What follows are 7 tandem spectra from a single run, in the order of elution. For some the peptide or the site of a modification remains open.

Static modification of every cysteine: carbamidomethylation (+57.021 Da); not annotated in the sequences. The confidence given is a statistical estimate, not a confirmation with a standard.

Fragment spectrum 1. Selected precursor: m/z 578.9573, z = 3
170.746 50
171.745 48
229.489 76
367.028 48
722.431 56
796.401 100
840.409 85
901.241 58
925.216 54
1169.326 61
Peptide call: QRPEEVGVGEHNEVR
How sure: 60%
Alternative assignments: other (40%)
Identified fragments:
y7: 840.409
b7: 796.401

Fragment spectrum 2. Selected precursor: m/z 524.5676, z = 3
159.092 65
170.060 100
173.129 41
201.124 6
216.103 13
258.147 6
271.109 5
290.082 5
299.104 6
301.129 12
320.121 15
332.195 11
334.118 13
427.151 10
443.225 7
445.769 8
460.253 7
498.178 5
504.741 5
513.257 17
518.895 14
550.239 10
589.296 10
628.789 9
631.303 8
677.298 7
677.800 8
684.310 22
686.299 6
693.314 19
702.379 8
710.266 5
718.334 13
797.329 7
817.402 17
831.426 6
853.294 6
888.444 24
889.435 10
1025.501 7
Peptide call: WECAHADIEQGQK
How sure: 99%
Elemental formula: C66H98N20O23S
Monoisotopic mass: 1570.6834 Da
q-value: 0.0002
Residues the ladder does not order: C3-A4, G11-K13
Identified fragments:
y3: 332.195
y4: 460.253
y5: 589.296
y6: 702.379
y7: 817.402
y8: 888.444
y9: 1025.501
y9²⁺: 513.257
y11²⁺: 628.789
y12²⁺: 693.314
y2-NH3: 258.147
y4-NH3: 443.225
y9-NH3²⁺: 504.741
y12-H2O²⁺: 684.310
prec-NH3³⁺: 518.895
internal-EC: 290.082
internal-ECAH: 498.178
W immonium: 159.092

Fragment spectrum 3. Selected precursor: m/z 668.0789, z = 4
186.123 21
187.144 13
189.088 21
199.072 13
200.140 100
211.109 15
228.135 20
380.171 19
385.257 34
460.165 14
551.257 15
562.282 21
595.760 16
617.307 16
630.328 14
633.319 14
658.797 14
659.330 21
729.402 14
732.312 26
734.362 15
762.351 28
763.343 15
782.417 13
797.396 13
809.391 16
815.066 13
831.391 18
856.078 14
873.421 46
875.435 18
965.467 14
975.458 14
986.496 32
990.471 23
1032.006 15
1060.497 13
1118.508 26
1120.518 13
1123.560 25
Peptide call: NINQHINENNINQHINENNINR
How sure: 90%
Elemental formula: C108H173N41O39
Monoisotopic mass: 2668.2814 Da
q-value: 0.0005
Residues the ladder does not order: N1-I2, N3-H5, N7-Q13, N16-E17, N18-R22
Identified fragments:
y5: 630.328
y7: 873.421
y8: 986.496
y9: 1123.560
y9²⁺: 562.282
y16²⁺: 975.458
y17²⁺: 1032.006
b2: 228.135
y10-H2O²⁺: 617.307
b2-NH3: 211.109
b9-NH3: 1060.497
a2: 200.140

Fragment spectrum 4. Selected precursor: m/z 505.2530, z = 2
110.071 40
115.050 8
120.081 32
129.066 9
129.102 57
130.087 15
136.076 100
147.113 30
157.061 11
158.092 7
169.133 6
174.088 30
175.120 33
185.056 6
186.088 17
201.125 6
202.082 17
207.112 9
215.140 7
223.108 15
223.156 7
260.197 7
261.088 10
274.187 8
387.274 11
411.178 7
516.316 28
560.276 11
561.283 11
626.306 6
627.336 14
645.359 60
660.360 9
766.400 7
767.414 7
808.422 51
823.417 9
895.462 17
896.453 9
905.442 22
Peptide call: NSYEELVR
How sure: 99%
Elemental formula: C43H68N12O16
Monoisotopic mass: 1008.4876 Da
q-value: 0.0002
Residues the ladder does not order: none
Identified fragments:
y1: 175.120
y2: 274.187
y3: 387.274
y4: 516.316
y5: 645.359
y6: 808.422
y7: 895.462
b2: 202.082
y1-NH3: 158.092
b2-NH3: 185.056
a2: 174.088
Y immonium: 136.076

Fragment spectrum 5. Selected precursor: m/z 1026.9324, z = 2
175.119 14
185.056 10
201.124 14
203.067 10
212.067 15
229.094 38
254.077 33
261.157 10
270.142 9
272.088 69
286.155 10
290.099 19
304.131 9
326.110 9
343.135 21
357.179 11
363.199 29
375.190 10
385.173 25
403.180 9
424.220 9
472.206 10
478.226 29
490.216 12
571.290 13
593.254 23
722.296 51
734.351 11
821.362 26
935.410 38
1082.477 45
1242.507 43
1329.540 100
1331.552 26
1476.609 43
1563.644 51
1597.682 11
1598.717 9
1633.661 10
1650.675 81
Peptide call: DSSISSFSCFNVEDDSTR
How sure: 99%
Elemental formula: C83H125N23O36S
Monoisotopic mass: 2051.8378 Da
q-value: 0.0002
Residues the ladder does not order: D1-S2, S16-T17
Identified fragments:
y1: 175.119
y3: 363.199
y4: 478.226
y5: 593.254
y6: 722.296
y7: 821.362
y8: 935.410
y9: 1082.477
y10: 1242.507
y11: 1329.540
y12: 1476.609
y13: 1563.644
y14: 1650.675
b2: 203.067
b3: 290.099
b4: 403.180
b5: 490.216
b12: 1331.552
b2-H2O: 185.056
b3-H2O: 272.088
b4-H2O: 385.173
b5-H2O: 472.206
a4: 375.190
internal-SI: 201.124
Probably co-isolated: NNNINNDLENYYFYNK [z=2] - b2 229.094, y2 261.157, b3 343.135, y3 424.220, y4 571.290, y5 734.351

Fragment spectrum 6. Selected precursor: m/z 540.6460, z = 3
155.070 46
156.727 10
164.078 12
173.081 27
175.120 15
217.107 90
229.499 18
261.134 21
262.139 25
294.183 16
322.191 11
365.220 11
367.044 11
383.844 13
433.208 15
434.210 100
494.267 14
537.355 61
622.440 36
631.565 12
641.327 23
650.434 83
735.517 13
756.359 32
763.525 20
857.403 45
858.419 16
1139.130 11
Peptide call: RPLIGLLTDFEAFK
How sure: 99%
Elemental formula: C77H122N18O20
Monoisotopic mass: 1618.9083 Da
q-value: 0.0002
Residues the ladder does not order: R1-G5, F13-K14
Identified fragments:
y2: 294.183
y3: 365.220
y4: 494.267
y5: 641.327
y6: 756.359
y7: 857.403
b5: 537.355
b6: 650.434
b7: 763.525
b3-H2O²⁺: 175.120
a6: 622.440

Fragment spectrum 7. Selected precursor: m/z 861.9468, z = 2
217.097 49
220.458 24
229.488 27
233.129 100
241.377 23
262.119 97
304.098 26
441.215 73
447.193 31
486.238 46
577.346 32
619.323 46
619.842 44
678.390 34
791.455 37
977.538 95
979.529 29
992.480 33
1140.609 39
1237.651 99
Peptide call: [Gln->pyro-Glu]-QLFNPYGEITSMIVK
How sure: 90%
Elemental formula: C80H123N17O23S
Monoisotopic mass: 1721.8698 Da
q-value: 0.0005
Residues the ladder does not order: Q1-N4, G7-E8, S11-K15
Identified fragments:
y5: 577.346
y6: 678.390
y7: 791.455
y9: 977.538
y10: 1140.609
y11: 1237.651
y11²⁺: 619.323
b4: 486.238
internal-FN: 262.119
internal-PYGE: 447.193

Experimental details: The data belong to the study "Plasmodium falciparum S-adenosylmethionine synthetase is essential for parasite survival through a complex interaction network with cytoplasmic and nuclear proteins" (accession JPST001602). The study characterises S-adenosylmethionine synthetase (PfSAMS) of Plasmodium falciparum with a conditional knockdown and proximity-dependent biotin identification (BioID). Parasite lines expressing PfSAMS fused to GFP-BirA were biotin-labelled, and biotinylated proteins from schizonts or gametocytes were enriched on streptavidin and compared with controls to define the PfSAMS interaction network. Experimental condition: organism: Plasmodium falciparum; strain: NF54; extract: streptavidin pull-down of biotinylated proteins; method: nanoLC-MS/MS Orbitrap Exploris 480 DDA positive mode. Protease: trypsin. Ion dissociation was performed by HCD.